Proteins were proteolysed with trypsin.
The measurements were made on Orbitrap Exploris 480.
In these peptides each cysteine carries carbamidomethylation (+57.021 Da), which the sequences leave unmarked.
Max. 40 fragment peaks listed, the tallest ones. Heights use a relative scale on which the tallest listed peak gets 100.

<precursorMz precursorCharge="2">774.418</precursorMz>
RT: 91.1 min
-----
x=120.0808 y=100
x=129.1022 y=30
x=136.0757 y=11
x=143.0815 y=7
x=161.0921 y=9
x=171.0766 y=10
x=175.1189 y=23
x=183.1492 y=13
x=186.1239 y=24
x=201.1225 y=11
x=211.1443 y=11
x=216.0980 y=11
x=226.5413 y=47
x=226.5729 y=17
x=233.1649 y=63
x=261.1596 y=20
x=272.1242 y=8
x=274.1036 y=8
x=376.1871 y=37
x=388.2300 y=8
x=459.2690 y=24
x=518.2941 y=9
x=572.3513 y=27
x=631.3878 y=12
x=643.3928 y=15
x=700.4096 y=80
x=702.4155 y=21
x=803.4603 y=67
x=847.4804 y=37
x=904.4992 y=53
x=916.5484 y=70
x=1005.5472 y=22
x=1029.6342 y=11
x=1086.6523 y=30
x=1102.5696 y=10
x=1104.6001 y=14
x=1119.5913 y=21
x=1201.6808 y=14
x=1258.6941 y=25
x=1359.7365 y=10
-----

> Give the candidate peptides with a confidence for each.
STTGDGLITALETIR
P(correct): 99%

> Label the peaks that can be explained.
161.09 a2, 171.08 b2-H2O, 175.12 y1, 272.12 b3-H2O, 274.10 int TGD, 518.29 y4, 702.42 y6, 803.46 y7, 916.55 y8, 1029.63 y9, 1086.65 y10, 1201.68 y11, 1258.69 y12, 1359.74 y13
Probably mixed in: FLDIGKPIYGVNTGFGALANVR [z=3] - 261.16 b2, 376.19 b3, 388.23 y3, 459.27 y4, 572.35 y5, 643.39 y6, 700.41 y7, 847.48 y8, 904.50 y9, 1005.55 y10, 1119.59 y11